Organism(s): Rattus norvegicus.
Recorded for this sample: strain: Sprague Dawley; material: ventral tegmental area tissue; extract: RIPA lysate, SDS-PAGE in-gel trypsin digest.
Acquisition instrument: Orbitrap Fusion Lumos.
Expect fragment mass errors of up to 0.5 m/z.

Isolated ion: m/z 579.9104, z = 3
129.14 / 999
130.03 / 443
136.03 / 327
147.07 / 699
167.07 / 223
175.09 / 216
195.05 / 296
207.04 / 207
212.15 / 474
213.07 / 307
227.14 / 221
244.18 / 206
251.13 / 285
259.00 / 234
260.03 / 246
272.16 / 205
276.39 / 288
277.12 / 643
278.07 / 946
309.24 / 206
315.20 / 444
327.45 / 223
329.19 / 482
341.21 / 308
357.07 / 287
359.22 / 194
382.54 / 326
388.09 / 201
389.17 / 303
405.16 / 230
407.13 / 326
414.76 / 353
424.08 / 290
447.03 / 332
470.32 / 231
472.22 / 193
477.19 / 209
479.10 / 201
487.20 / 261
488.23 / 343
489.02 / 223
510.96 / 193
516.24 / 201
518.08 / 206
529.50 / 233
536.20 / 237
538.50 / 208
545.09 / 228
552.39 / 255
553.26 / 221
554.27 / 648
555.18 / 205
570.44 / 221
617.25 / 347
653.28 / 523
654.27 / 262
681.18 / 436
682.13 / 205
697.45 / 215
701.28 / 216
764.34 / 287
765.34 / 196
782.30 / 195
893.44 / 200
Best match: KM[Oxidation]EM[Oxidation]EM[Oxidation]EQVFEMK [high, 99%]
Mods: oxidation on M2, oxidation on M4 and oxidation on M6
Molecular formula: C71H116N16O26S4
Mass error: -2.1 ppm
Matched intensity: 38%
Protein match: Septin-7 (Septin7, Q9WVC0)
Location: 351-363
Protein's organism: Rattus norvegicus
Observed mass: 1736.709 Da
Residues the ladder does not order: K1-E3, M4-E5
Peak identities:
129.14 / 999 <y1-H2O>
130.03 / 443 <unknown>
136.03 / 327 <unknown>
147.07 / 699 <y1>
167.07 / 223 <unknown>
175.09 / 216 <unknown>
195.05 / 296 <unknown>
207.04 / 207 <unknown>
212.15 / 474 <unknown>
213.07 / 307 <unknown>
227.14 / 221 <unknown>
244.18 / 206 <unknown>
251.13 / 285 <unknown>
259.00 / 234 <unknown>
260.03 / 246 <unknown>
272.16 / 205 <unknown>
276.39 / 288 <unknown>
277.12 / 643 <unknown>
278.07 / 946 <y2>
309.24 / 206 <unknown>
315.20 / 444 <unknown>
327.45 / 223 <unknown>
329.19 / 482 <unknown>
341.21 / 308 <b5^2>
357.07 / 287 <unknown>
359.22 / 194 <unknown>
382.54 / 326 <unknown>
388.09 / 201 <b3-NH3>
389.17 / 303 <unknown>
405.16 / 230 <b3>
407.13 / 326 <y3>
414.76 / 353 <b6^2>
424.08 / 290 <unknown>
447.03 / 332 <unknown>
470.32 / 231 <b7-H2O^2>
472.22 / 193 <unknown>
477.19 / 209 <unknown>
479.10 / 201 <b7^2>
487.20 / 261 <unknown>
488.23 / 343 <unknown>
489.02 / 223 <unknown>
510.96 / 193 <unknown>
516.24 / 201 <unknown>
518.08 / 206 <unknown>
529.50 / 233 <y8^2>
536.20 / 237 <y4-H2O>
538.50 / 208 <unknown>
545.09 / 228 <unknown>
552.39 / 255 <unknown>
553.26 / 221 <unknown>
554.27 / 648 <y4>
555.18 / 205 <y4 isotope>
570.44 / 221 <unknown>
617.25 / 347 <unknown>
653.28 / 523 <y5>
654.27 / 262 <y5 isotope>
681.18 / 436 <b5>
682.13 / 205 <b5 isotope>
697.45 / 215 <unknown>
701.28 / 216 <unknown>
764.34 / 287 <y6-NH3>
765.34 / 196 <unknown>
782.30 / 195 <unknown>
893.44 / 200 <unknown>